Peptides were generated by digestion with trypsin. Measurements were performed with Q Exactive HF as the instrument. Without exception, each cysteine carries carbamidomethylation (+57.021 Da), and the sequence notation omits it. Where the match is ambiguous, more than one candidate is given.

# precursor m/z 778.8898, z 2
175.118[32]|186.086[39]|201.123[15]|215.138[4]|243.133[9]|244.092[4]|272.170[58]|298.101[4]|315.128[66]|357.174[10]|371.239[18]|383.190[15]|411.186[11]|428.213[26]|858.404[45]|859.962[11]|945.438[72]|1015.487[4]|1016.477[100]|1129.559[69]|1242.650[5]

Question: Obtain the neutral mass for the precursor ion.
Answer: 1555.765 Da, calculated as (m/z − 1.00728) × 2.

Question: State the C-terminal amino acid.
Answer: The residue is arginine (R).

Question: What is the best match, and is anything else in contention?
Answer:
1. ANELLASGWQ(deam)DVPR (confidence 90%)

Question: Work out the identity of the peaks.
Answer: {"y(1)": 175.118, "b(2)": 186.086, "internal-EL-CO": 215.138, "internal-EL": 243.133, "internal-NE": 244.092, "y(2)": 272.170, "b(3)-NH3": 298.101, "b(3)": 315.128, "internal-NEL": 357.174, "y(3)": 371.239, "b(4)-NH3": 411.186, "b(4)": 428.213, "y(7)": 858.404, "y(8)": 945.438, "y(9)": 1016.477, "y(10)": 1129.559, "y(11)": 1242.650}

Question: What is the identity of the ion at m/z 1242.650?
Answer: Assignment for m/z 1242.650: y(11), i.e. the last 11 residues (LLASGWQDVPR), charge 1+.

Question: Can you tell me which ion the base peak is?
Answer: The signal at m/z 1016.477 corresponds to y(9), namely the last 9 residues (ASGWQDVPR), charge 1+.

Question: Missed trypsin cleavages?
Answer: No missed cleavages.